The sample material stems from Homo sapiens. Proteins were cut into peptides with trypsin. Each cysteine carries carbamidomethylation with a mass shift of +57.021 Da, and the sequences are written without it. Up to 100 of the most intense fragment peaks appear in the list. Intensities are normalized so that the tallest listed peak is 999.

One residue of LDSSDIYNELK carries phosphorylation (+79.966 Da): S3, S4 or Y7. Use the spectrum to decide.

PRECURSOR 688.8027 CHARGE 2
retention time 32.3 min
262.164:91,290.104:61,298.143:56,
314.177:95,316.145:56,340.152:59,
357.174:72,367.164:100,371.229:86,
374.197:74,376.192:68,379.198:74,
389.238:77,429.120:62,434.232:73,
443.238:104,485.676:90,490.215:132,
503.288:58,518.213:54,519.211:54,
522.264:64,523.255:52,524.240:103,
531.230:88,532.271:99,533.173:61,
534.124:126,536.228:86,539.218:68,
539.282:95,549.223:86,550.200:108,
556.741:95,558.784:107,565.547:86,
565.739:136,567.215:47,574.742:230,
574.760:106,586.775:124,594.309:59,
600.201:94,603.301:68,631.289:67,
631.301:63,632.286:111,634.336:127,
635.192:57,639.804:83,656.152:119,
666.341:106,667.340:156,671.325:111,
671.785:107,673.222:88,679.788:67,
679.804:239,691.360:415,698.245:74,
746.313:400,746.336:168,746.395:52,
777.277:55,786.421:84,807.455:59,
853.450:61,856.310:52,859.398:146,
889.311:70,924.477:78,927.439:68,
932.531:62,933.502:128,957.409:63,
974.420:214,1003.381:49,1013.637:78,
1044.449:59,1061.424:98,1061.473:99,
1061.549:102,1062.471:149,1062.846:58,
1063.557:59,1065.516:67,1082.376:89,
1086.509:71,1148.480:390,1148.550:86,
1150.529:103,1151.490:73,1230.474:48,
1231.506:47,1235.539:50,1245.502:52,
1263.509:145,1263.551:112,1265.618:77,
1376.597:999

Y7 carries the modification: LDSSDIY[Phospho]NELK. The signal assigned to y5 at 746.313, y6 at 859.398 and y7 at 974.420 is compatible with Y7 and not with S4. Placement on Y7 fits y5 at 746.313, y6 at 859.398 and y7 at 974.420; placement on S3 does not.

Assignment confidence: 99%
Annotation: b3-18 at 298.143, b3 at 316.145, internal NEL at 357.174, y3-18 at 371.229, y3 at 389.238, a5 at 490.215, y4 at 503.288, b5 at 518.213, y8^2 at 531.230, y9-18^2 at 565.739, y9^2 at 574.742, internal IY[Phospho]NE at 600.201, b6 at 631.289, precursor-98^2 at 639.804, precursor-18^2 at 679.804, y5 at 746.313, b7-18 at 856.310, y6 at 859.398, y7-17 at 957.409, y7 at 974.420, y8-17 at 1044.449, y8 at 1061.473, y9 at 1148.480, b10 at 1230.474, y10-18 at 1245.502, y10 at 1263.509, precursor at 1376.597